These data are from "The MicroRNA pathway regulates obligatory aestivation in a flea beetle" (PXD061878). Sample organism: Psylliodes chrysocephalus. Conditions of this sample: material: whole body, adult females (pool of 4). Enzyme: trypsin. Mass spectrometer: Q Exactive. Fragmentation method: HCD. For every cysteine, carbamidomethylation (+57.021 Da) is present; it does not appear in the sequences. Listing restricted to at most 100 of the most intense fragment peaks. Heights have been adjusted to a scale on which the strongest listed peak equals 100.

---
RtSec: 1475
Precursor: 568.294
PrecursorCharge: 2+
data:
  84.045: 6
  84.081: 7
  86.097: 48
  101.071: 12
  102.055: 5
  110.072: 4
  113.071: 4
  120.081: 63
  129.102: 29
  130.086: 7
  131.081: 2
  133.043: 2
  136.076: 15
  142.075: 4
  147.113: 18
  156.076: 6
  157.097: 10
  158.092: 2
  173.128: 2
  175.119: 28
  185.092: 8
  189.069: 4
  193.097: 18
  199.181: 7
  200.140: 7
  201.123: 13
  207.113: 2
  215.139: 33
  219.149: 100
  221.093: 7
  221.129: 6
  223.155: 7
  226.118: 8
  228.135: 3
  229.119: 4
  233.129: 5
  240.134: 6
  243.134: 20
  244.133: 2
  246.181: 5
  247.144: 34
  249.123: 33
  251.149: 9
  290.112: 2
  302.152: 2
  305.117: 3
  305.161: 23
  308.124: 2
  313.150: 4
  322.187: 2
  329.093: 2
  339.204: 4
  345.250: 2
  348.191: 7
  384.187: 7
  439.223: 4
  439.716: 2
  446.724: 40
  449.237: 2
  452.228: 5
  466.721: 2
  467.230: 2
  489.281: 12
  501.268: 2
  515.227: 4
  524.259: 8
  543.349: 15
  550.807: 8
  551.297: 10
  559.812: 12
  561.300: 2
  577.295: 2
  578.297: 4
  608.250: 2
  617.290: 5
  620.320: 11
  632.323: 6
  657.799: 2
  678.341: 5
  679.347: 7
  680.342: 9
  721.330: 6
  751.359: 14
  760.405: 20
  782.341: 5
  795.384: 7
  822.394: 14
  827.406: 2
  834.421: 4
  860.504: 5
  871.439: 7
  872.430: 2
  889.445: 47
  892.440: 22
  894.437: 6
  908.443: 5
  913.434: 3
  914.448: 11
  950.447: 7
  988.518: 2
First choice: FVEGCPTVVK
Certainty: secure, 99%
PTMs: only the fixed ones | Molecular formula: C51H82N12O15S | Monoisotopic mass: 1134.5743 Da | Explained intensity: 36% | Cleavages seen: 7 of 9 | Taxon: Psylliodes chrysocephalus | Precursor neutral mass: 1134.573 Da
Assignments:
147.113 → y1
246.181 → y2
345.250 → y3
543.349 → y5
760.405 → y7
889.445 → y8
988.518 → y9
247.144 → b2
129.102 → y1-H2O
130.086 → y1-NH3
871.439 → y8-H2O
219.149 → a2
348.191 → a3
84.045 → immonium E-H2O
84.081 → immonium K-NH3
102.055 → immonium E
120.081 → immonium F
133.043 → immonium C(cam)